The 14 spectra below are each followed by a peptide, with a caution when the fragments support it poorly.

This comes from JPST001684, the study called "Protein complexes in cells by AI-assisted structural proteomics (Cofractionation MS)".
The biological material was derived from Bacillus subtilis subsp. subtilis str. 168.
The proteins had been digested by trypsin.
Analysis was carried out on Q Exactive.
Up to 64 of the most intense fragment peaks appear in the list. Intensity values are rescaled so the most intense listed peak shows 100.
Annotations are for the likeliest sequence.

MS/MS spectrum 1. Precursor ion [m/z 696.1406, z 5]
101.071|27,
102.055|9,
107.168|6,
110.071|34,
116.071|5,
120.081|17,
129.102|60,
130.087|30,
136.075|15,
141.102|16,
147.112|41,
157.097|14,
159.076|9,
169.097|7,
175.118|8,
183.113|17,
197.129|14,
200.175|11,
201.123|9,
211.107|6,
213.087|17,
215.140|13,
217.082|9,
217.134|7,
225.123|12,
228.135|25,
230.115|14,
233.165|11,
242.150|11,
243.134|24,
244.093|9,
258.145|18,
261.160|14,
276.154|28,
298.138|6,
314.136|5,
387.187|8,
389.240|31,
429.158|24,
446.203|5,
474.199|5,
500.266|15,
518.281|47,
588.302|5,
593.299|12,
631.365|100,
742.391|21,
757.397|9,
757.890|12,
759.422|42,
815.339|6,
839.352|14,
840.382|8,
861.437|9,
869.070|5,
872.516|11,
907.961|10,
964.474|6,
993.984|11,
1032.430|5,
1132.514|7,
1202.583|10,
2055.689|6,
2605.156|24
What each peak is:
* 147.11 = y1
* 276.15 = y2
* 389.24 = y3
* 518.28 = y4
* 631.37 = y5
* 759.42 = y6
* 872.52 = y7
* 228.14 = b2
* 839.35 = b7
* 2605.16 = b22
* 869.07 = b22^3
* 129.10 = y1-H2O
* 130.09 = y1-NH3
* 258.15 = y2-H2O
* 500.27 = y4-H2O
* 742.39 = y6-NH3
* 593.30 = y10-H2O^2
* 211.11 = b2-NH3
* 213.09 = internal-PD
* 215.14 = internal-EL-CO
* 217.08 = internal-ES
* 225.12 = internal-EL-H2O
* 242.15 = internal-LQ
* 243.13 = internal-EL
* 244.09 = internal-NE
* 314.14 = internal-PDT
* 387.19 = internal-KEE
* 429.16 = internal-PDTD
* 101.07 = immonium Q
* 102.06 = immonium E
* 110.07 = immonium H
Sequences that fit:
* LNESHEELQMTHDLLKEEPDTDLQLELEK - high, 90%
Explained intensity: 70% | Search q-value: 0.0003 | Stretches of unproven order: L1-N2, E3-E7, L8-D22

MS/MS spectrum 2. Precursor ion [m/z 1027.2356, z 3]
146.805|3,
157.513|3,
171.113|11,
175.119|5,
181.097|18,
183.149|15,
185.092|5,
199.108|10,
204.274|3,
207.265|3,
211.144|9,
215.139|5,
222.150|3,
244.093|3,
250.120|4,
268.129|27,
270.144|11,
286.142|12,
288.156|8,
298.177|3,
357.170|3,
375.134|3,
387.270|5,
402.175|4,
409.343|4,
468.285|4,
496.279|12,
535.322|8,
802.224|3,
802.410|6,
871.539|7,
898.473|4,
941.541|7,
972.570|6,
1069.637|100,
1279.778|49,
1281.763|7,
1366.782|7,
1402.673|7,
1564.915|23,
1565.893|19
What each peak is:
* 175.12 = y1
* 387.27 = y3
* 871.54 = y8
* 972.57 = y9
* 1069.64 = y10
* 535.32 = y10^2
* 1279.78 = y12
* 1366.78 = y13
* 1564.92 = y15
* 288.16 = b3
* 802.41 = b7
* 270.14 = b3-H2O
* 898.47 = b8-NH3
* 171.11 = internal-PT-CO
* 181.10 = internal-PT-H2O
* 183.15 = internal-LP-CO
* 185.09 = internal-SP
* 199.11 = internal-PT
* 211.14 = internal-LP
* 244.09 = internal-EN
* 268.13 = internal-PTS-H2O
* 286.14 = internal-PTS
* 298.18 = internal-SPI
* 375.13 = internal-MEN
* 496.28 = internal-PTSPI
Sequences that fit:
* SSLLNC[+71.0371]LLMENILPTSPIPTSANLVVIR - high, 90%

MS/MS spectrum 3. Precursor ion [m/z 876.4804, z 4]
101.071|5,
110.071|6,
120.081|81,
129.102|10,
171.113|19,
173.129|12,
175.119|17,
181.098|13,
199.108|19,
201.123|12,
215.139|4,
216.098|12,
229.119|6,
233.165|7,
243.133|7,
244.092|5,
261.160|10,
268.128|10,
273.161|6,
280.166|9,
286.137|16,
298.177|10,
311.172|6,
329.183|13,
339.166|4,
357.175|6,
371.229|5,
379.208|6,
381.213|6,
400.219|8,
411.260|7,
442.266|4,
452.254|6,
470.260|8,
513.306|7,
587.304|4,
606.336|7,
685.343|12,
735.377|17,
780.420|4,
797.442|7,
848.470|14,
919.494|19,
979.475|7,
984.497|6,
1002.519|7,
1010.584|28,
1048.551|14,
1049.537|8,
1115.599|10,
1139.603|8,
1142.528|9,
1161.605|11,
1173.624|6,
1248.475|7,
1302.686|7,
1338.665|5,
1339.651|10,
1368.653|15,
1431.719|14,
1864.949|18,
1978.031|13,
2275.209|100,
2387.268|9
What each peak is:
* 175.12 = y1
* 1010.58 = y8
* 1173.62 = y9
* 1302.69 = y10
* 1431.72 = y11
* 780.42 = y12^2
* 1864.95 = y15
* 1978.03 = y16
* 2275.21 = y19
* 171.11 = b2
* 1002.52 = b10
* 1115.60 = b11
* 984.50 = b10-H2O
* 173.13 = internal-SL-CO
* 181.10 = internal-PT-H2O
* 199.11 = internal-PT
* 201.12 = internal-SL
* 216.10 = internal-SQ
* 229.12 = internal-VE
* 233.17 = internal-FL-CO
* 261.16 = internal-FL
* 268.13 = internal-PTS-H2O
* 280.17 = internal-PTV-H2O
* 286.14 = internal-PTS
* 298.18 = internal-PTV
* 311.17 = internal-SQL-H2O
* 329.18 = internal-SQL
* 371.23 = internal-VISA
* 400.22 = internal-LASQ
* 411.26 = internal-LPTV
* 442.27 = internal-SQLL
* 470.26 = internal-PTSLA
* 101.07 = immonium Q
* 110.07 = immonium H
* 120.08 = immonium F
Sequences that fit:
* IGFPTSLASQLLPTVISAFKEEYPHVEFLLR - high, 90%
Explained intensity: 68% | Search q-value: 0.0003 | Stretches of unproven order: I1-G2, F3-Q10, P13-V15, S17-F19, P24-L30

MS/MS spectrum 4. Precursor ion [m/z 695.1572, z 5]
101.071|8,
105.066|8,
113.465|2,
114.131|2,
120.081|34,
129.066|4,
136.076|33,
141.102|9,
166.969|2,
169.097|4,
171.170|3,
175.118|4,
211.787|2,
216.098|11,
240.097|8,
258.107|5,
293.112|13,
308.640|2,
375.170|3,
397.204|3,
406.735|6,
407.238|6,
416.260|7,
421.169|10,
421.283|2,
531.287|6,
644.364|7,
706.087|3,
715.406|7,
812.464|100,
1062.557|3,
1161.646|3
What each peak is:
* 175.12 = y1
* 416.26 = y3
* 531.29 = y4
* 644.36 = y5
* 715.41 = y6
* 812.46 = y7
* 406.74 = y7^2
* 216.10 = b2
* 141.10 = internal-PA-CO
* 169.10 = internal-PA
* 240.10 = internal-EQ-H2O
* 258.11 = internal-EQ
* 293.11 = internal-YE
* 397.20 = internal-PALD
* 421.17 = internal-YEQ
* 101.07 = immonium Q
* 120.08 = immonium F
* 136.08 = immonium Y
* 407.24 = y7^2 isotope
Sequences that fit:
* SQSSNDTFPTAMHVAAVLAVYEQLVPALDQLR - low, 60%

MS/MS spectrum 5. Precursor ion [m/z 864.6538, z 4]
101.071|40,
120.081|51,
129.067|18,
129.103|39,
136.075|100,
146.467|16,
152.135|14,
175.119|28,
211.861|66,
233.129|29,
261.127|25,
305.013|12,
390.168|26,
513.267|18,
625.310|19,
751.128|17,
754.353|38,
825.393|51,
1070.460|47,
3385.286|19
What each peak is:
* 175.12 = y1
* 625.31 = y4
* 754.35 = y5
* 825.39 = y6
* 1070.46 = y8
* 261.13 = b2
* 390.17 = b3
* 233.13 = a2
* 101.07 = immonium Q
* 120.08 = immonium F
* 136.08 = immonium Y
Sequences that fit:
* M[Oxidation]LEYGFKDDSLSLHTDLYQINMAETYWR - high, 90%
Explained intensity: 67% | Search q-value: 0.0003 | Stretches of unproven order: M1-L2, Y4-I20, N21-M22, T25-W27

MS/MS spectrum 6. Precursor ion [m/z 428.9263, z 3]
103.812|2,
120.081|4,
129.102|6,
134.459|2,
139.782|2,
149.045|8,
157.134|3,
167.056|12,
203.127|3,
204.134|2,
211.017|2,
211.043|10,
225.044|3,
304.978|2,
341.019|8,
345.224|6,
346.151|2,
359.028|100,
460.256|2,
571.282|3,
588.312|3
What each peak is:
* 345.22 = y3
* 460.26 = y4
* 588.31 = y5
* 571.28 = y5-NH3
Sequences that fit:
* KLLSVGVQDGIR - high, 90%
Explained intensity: 7% | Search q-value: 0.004 | Stretches of unproven order: K1-V7, G10-R12

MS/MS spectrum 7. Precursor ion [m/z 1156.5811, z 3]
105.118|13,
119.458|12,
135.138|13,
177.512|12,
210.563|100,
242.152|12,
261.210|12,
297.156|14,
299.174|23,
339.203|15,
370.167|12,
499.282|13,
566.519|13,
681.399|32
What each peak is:
* 681.40 = y6
* 499.28 = b5
Sequences that fit:
* LGIQSVIVFGIPEEKDDC[+71.0371]GTQAYHDHGIVQK - low, 60%

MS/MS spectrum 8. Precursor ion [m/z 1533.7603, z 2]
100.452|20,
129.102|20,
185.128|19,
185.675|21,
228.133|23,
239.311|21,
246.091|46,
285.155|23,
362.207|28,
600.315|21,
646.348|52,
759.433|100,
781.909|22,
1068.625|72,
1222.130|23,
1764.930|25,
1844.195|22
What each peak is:
* 646.35 = y6
* 759.43 = y7
* 185.13 = b2
* 600.32 = b6
* 129.10 = y1-H2O
* 228.13 = internal-NL
* 246.09 = internal-MN
* 285.16 = internal-NLG
Sequences that fit:
* ALMNLGFDPYFEEEDINPIVLNGLNTK - low, 60%

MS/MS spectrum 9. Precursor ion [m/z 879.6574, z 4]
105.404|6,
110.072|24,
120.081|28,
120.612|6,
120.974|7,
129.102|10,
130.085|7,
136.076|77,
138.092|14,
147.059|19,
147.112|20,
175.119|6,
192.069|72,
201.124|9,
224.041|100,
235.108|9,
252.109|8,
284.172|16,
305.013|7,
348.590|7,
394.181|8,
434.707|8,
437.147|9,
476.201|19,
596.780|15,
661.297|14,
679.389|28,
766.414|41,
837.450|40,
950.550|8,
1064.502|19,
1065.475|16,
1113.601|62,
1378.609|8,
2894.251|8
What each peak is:
* 147.11 = y1
* 284.17 = y2
* 679.39 = y6
* 766.41 = y7
* 837.45 = y8
* 950.55 = y9
* 1113.60 = y10
* 252.11 = b2
* 394.18 = b4
* 476.20 = b9^2
* 1064.50 = b10
* 596.78 = b11^2
* 661.30 = b12^2
* 129.10 = y1-H2O
* 130.09 = y1-NH3
* 235.11 = internal-FS
* 437.15 = internal-DC[+71.0371]F
* 110.07 = immonium H
* 120.08 = immonium F
* 136.08 = immonium Y
Sequences that fit:
* HNAAHAFSDLQEMAASDC[+71.0371]FDAVYIASPNALHK - high, 90%

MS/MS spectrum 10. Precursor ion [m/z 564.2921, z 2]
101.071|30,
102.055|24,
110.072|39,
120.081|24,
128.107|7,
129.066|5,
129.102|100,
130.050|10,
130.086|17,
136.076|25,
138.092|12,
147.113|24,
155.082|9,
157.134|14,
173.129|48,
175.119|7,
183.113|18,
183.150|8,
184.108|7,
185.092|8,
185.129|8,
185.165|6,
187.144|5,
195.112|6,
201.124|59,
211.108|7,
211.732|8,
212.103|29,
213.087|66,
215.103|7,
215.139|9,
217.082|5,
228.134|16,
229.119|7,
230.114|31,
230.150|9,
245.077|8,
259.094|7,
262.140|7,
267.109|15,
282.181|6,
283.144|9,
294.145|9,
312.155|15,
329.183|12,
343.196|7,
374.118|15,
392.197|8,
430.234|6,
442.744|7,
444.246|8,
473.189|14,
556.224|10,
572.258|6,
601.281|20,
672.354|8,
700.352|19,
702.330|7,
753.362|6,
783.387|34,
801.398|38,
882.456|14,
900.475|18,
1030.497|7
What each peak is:
* 147.11 = y1
* 262.14 = y2
* 267.11 = b2
* 753.36 = b6
* 129.10 = y1-H2O
* 130.09 = y1-NH3
* 102.06 = immonium E
* 110.07 = immonium H
Sequences that fit:
* HEILEMLDK - high, 90%
Explained intensity: 22% | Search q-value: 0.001 | Stretches of unproven order: H1-E2, I3-M6

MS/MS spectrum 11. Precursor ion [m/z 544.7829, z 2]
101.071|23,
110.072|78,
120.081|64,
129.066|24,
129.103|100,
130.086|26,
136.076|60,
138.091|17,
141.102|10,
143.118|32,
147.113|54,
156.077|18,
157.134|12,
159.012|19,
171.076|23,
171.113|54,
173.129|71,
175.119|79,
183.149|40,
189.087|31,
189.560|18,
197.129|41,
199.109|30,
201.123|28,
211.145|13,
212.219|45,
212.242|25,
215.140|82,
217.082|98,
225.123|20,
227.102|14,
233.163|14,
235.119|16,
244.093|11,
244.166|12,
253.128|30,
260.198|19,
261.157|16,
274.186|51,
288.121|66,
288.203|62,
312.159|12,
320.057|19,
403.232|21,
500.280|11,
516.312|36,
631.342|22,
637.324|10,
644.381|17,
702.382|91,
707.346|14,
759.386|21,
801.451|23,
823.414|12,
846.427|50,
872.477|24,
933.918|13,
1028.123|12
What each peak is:
* 175.12 = y1
* 274.19 = y2
* 403.23 = y3
* 516.31 = y4
* 644.38 = y5
* 759.39 = y6
* 846.43 = y7
* 225.12 = b2-H2O
* 312.16 = b3-H2O
* 215.14 = a2
* 101.07 = immonium Q
Sequences that fit:
* ELSDQLEVR - very high, 99%
Explained intensity: 21% | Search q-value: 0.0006 | Stretches of unproven order: E1-L2

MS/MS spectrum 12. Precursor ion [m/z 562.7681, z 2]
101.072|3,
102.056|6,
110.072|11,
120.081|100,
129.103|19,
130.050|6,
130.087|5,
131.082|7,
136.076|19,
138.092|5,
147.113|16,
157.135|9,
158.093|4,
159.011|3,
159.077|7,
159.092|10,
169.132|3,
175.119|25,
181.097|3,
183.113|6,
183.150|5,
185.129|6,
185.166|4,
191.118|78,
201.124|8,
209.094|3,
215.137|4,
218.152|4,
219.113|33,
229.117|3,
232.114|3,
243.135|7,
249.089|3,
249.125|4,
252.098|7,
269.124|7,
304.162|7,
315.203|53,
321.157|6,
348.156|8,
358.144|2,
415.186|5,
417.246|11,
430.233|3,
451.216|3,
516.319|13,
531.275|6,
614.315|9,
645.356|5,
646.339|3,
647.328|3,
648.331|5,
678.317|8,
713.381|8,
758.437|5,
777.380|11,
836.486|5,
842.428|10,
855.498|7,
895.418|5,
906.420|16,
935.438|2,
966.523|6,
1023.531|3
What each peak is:
* 147.11 = y1
* 218.15 = y2
* 315.20 = y3
* 430.23 = y4
* 531.28 = y5
* 678.32 = y6
* 777.38 = y7
* 906.42 = y8
* 219.11 = b2
* 348.16 = b3
* 129.10 = y1-H2O
* 130.09 = y1-NH3
* 201.12 = y2-NH3
* 614.32 = y6-CH4SO
* 713.38 = y7-CH4SO
* 842.43 = y8-CH4SO
* 191.12 = a2
* 229.12 = internal-EV
* 249.09 = internal-M[Oxidation]T
* 102.06 = immonium E
* 120.08 = immonium F
Sequences that fit:
* AFEVM[Oxidation]TDPAK - very high, 99%
Explained intensity: 60% | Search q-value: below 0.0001 | Stretches of unproven order: A1-F2

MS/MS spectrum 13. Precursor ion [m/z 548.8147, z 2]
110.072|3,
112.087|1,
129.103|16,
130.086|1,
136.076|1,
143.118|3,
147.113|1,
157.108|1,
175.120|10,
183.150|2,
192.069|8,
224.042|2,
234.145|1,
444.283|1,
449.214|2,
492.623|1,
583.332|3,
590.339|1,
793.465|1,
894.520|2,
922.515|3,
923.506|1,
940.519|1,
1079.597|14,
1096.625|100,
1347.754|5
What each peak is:
* 175.12 = y1
* 940.52 = y8
* 583.33 = b5
* 793.47 = b7
* 922.52 = b8
* 157.11 = y1-H2O
* 923.51 = y8-NH3
* 894.52 = a8
* 1096.63 = prec
* 112.09 = immonium R-NH3
Sequences that fit:
* RIQGQPIER - high, 90%
Explained intensity: 66% | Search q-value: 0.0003 | Stretches of unproven order: I2-Q5, P6-I7

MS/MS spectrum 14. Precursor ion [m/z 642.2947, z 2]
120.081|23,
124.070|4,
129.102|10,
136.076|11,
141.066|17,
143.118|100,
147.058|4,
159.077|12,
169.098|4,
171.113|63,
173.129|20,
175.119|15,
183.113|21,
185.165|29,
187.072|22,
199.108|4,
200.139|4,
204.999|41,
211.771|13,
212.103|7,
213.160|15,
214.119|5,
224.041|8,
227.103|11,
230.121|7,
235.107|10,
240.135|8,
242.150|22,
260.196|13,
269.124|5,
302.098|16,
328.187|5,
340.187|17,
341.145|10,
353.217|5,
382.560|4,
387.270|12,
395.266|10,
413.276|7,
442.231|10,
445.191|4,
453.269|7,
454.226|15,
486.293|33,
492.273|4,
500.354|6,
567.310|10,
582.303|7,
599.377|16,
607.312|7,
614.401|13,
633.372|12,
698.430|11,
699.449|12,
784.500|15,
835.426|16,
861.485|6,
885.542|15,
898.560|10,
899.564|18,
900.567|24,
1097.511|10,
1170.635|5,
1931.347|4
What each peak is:
* 260.20 = y2
* 607.31 = y5
* 835.43 = y7
* 1097.51 = y9
* 187.07 = b2
* 302.10 = b3
* 129.10 = y1-H2O
* 159.08 = a2
* 120.08 = immonium F
Sequences that fit:
* ADDFDIDTMIK - high, 90%
Explained intensity: 14% | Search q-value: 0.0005 | Stretches of unproven order: A1-D2, D5-I6, D7-M9, I10-K11